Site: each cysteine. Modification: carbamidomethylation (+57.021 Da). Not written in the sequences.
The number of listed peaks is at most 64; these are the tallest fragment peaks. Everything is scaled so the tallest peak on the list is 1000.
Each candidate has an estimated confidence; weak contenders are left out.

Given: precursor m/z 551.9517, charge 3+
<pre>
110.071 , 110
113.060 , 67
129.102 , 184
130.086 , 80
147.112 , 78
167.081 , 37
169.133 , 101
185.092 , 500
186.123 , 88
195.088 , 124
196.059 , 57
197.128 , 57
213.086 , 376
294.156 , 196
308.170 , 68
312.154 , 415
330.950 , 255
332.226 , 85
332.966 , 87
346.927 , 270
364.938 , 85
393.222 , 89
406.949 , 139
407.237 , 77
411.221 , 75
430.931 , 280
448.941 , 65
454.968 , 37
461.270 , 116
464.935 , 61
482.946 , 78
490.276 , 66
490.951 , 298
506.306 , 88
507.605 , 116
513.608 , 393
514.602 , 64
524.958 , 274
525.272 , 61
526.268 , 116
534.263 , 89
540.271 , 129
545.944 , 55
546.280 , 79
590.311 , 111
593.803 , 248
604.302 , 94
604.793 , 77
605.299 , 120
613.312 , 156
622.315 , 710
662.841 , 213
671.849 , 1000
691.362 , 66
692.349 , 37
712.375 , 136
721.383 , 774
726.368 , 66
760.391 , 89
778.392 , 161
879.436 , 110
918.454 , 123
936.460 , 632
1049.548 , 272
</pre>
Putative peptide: DPVVGHLGTSTEEGKK - confident
PTMs: none; Chemical formula: C70H116N20O26; Calculated monoisotopic mass: 1652.8370 Da; Matched intensity: 73%; Residues whose order the peaks leave open: G14-K15
Identified fragments: y1 at 147.112, y3 at 332.226, y4 at 461.270, y5 at 590.311, y6 at 691.362, y7 at 778.392, y8 at 879.436, y9 at 936.460, y10 at 1049.548, y10++ at 525.272, y11++ at 593.803, y12++ at 622.315, y13++ at 671.849, y14++ at 721.383, y15+++ at 513.608, b2 at 213.086, b3 at 312.154, b4 at 411.221, b6 at 605.299, y1-H2O at 129.102, y1-NH3 at 130.086, y9-H2O at 918.454, y12-H2O++ at 613.312, y13-H2O++ at 662.841, y14-H2O++ at 712.375, a2 at 185.092, precursor-H2O+++ at 545.944, precursor-NH3+++ at 546.280, int(PV-CO) at 169.133, int(GK) at 186.123, int(GH) at 195.088, int(PV) at 197.128, int(VGH) at 294.156, int(GHL) at 308.170, int(VVGH) at 393.222, int(VGHL) at 407.237, int(PVVGH) at 490.276, imm(H) at 110.071

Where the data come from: Species of origin: Homo sapiens. Fragmented by HCD.